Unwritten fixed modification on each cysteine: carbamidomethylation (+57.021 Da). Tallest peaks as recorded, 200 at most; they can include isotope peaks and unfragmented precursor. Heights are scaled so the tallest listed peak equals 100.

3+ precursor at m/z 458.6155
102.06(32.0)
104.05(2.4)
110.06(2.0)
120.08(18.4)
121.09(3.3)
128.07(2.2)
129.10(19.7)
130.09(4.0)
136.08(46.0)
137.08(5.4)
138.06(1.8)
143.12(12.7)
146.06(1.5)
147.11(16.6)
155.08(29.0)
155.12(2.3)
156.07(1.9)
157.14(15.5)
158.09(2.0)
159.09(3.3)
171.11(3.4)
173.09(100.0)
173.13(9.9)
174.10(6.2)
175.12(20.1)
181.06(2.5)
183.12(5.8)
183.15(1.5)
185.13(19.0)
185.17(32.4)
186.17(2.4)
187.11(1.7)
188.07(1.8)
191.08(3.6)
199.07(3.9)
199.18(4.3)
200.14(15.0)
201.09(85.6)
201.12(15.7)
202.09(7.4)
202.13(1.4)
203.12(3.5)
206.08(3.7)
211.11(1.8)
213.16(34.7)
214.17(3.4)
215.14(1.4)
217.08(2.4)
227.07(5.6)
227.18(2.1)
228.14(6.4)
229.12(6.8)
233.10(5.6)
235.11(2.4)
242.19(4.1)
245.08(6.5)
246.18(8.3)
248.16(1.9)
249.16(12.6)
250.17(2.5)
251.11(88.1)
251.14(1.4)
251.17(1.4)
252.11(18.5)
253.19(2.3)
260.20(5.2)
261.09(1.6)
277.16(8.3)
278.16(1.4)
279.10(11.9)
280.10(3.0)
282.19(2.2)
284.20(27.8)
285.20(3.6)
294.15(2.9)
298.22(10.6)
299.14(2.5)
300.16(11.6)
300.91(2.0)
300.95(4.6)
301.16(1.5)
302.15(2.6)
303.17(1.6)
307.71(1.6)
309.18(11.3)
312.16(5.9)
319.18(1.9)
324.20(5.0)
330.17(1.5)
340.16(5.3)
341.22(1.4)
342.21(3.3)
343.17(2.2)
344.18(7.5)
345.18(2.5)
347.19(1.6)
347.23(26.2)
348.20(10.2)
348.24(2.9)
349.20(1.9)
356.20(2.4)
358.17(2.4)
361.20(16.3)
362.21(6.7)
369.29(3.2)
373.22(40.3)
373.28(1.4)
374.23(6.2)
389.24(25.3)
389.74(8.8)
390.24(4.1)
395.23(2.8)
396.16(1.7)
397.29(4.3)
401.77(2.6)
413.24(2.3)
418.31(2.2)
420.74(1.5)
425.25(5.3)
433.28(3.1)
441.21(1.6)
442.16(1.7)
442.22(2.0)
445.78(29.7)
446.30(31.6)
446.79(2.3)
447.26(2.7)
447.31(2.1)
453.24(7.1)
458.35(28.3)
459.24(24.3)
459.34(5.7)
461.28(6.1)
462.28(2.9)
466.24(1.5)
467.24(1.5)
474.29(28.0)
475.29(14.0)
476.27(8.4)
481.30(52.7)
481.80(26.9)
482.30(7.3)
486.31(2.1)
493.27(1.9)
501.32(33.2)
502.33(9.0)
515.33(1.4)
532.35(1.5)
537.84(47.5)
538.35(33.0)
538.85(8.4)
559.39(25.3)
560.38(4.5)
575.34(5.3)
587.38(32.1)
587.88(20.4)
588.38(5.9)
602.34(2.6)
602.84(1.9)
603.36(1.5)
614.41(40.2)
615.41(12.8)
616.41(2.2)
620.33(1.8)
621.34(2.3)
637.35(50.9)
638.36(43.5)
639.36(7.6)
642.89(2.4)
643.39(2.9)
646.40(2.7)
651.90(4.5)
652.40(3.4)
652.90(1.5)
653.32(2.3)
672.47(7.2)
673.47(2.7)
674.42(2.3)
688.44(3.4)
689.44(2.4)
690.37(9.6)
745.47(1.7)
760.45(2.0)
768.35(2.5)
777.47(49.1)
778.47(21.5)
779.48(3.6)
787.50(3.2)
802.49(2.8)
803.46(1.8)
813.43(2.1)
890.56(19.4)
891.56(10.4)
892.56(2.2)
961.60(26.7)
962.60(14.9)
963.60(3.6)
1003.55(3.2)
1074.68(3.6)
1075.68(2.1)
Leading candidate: AEVLALYLKPTR
Chance of being right: 0.99
Chemical formula: C64H108N16O17
Precursor mass error: +12.2 ppm
Intensity explained: 57%
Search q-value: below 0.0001
Species: Carnobacterium divergens
Order taken from the database: P10-T11
Assignments: 173.09 a2, 201.09 b2, 481.30 y8^2+, 777.47 y6, 537.84 y9^2+, 136.08 imm Y, 373.22 y3, 614.41 y5, 213.16 internal VL, 501.32 y4, 538.35 y9^2+ iso1, 185.17 internal VL-CO, 587.38 y10^2+, 102.06 imm E, 445.78 y7^2+, 284.20 internal VLA, 481.80 y8^2+ iso1, 961.60 y8, 389.24 y6^2+, 778.47 y6 iso1, 587.88 y10^2+ iso1, 175.12 y1, 890.56 y7, 185.13 internal LA, 157.14 internal LA-CO, 962.60 y8 iso1, 615.41 y5 iso1, 249.16 internal LY-CO, 300.16 b3, 298.22 internal LAL, 891.56 y7 iso1, 348.20 internal ALY, 389.74 y6^2+ iso1, 538.85 y9^2+ iso2, 277.16 internal LY, 202.09 b2 iso1, 482.30 y8^2+ iso2, 229.12 internal EV, 174.10 a2 iso1, 374.23 y3 iso1, 461.28 internal LALY, 588.38 y10^2+ iso2, 137.08 imm Y iso1, 324.20 internal EVL-H2O, 651.90 y11^2+, 397.29 internal VLAL, 242.19 internal LK, 390.24 internal LYL, 1074.68 y9, 963.60 y8 iso2, 285.20 internal VLA iso1, 779.48 y6 iso2, 214.17 internal VL iso1, 652.40 y11^2+ iso1, 342.21 internal EVL, 643.39 y11-NH3^2+, 395.23 b4-H2O, 250.17 internal LY-CO iso1, 356.20 y3-NH3, 186.17 internal VL-CO iso1, 642.89 y11-H2O^2+, 413.24 b4, 892.56 y7 iso2, 616.41 y5 iso2, 1075.68 y9 iso1, 158.09 y1-NH3, 349.20 internal ALY iso1, 211.11 internal EV-H2O, 307.71 y5^2+, 652.90 y11^2+ iso2, 301.16 b3 iso1, 251.17 y4^2+, 278.16 internal LY iso1

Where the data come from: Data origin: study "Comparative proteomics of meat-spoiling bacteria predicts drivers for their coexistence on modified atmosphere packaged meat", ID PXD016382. The sample: material: bacterial cells; medium: meat simulation medium; time: exponential growth phase. The digestion used trypsin. Acquired on Q Exactive HF-X with HCD.